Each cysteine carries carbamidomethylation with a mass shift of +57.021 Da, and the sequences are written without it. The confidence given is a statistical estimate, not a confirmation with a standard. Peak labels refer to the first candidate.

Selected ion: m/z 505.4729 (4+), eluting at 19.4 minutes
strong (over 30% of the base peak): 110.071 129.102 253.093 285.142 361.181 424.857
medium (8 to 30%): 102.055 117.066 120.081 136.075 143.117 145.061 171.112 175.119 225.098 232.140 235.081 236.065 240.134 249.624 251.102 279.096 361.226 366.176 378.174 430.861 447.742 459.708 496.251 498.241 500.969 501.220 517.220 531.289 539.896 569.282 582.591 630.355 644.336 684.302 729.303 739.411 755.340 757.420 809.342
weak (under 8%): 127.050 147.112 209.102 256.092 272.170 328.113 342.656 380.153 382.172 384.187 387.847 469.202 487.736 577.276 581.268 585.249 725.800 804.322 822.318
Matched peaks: 285.142 (y5^2+); 361.181 (y3); 110.071 (Imm-H); 249.624 (y4^2+); 539.896 (y14^3+); 517.220 (y9^2+); 498.241 (y4); 251.102 (int. DY-28); 136.075 (Imm-Y); 232.140 (y2); 684.302 (y6); 102.055 (Imm-E); 729.303 (b7); 378.174 (y7^2+); 175.119 (y1); 500.969 (p-18^4+); 459.708 (y8^2+); 430.861 (y11^3+); 501.220 (p-17^4+); 755.340 (y7); 569.282 (y5); 279.096 (int. DY); 582.591 (y15^3+); 809.342 (y14^2+); 145.061 (b2); 117.066 (a2); 725.800 (b13^2+); 342.656 (y6^2+); 387.847 (y10^3+); 581.268 (y10^2+); 384.187 (b4-18); 328.113 (int. PDD); 585.249 (int. PDDEK); 209.102 (int. AH); 256.092 (b3-18); 469.202 (y12^3+); 127.050 (b2-18)
Best hit: GSEKPDDEKDYADAHEGR
ID confidence: 99%
Molecular formula: C82H123N25O35 | Theoretical neutral mass: 2017.8613 Da | Precursor error: +0.6 ppm | Explained intensity: 51% | Cleavages seen: 15 of 17 | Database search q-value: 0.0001

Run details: The sample material stems from Marchantia polymorpha. Conditions of this sample: run type: fraction series; material: thallus with rhizoids; pooled conditions: Tak-1, Tak-2, Mpfer-1, Mpmri-1; extract: strong cation exchange fractionation; fraction: SCX fraction 7. The sample was digested using trypsin. MS/MS on Q Exactive Plus, fragmentation by HCD.